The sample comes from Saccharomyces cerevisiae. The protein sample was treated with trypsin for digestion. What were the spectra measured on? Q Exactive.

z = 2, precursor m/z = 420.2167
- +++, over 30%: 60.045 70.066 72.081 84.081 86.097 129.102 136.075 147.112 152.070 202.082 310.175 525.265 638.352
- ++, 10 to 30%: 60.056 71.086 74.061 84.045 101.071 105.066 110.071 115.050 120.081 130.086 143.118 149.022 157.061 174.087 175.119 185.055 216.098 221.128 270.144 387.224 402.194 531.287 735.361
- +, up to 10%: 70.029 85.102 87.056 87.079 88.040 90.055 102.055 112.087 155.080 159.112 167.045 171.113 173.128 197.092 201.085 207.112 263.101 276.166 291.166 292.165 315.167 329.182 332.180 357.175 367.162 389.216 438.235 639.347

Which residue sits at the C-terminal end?
It is lysine (K).

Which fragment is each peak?
147.112 y1 +K; 310.175 y2 +Y; 438.235 y3 +Q; 525.265 y4 +S; 638.352 y5 +L; 202.082 b2 +SN; 315.167 b3 +L; 402.194 b4 +S; 129.102 y1-H2O; 130.086 y1-NH3; 292.165 y2-H2O; 735.361 y6-NH3; 185.055 b2-NH3; 60.045 a1; 174.087 a2; 216.098 SQ internal; 329.182 LSQ internal; 84.045 imm Q-NH3; 84.081 imm K-NH3; 86.097 imm L/I; 87.056 imm N; 101.071 imm Q; 136.075 imm Y

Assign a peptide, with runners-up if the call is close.
SNLSQYK
Confidence: 99%

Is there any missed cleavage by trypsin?
No missed cleavages.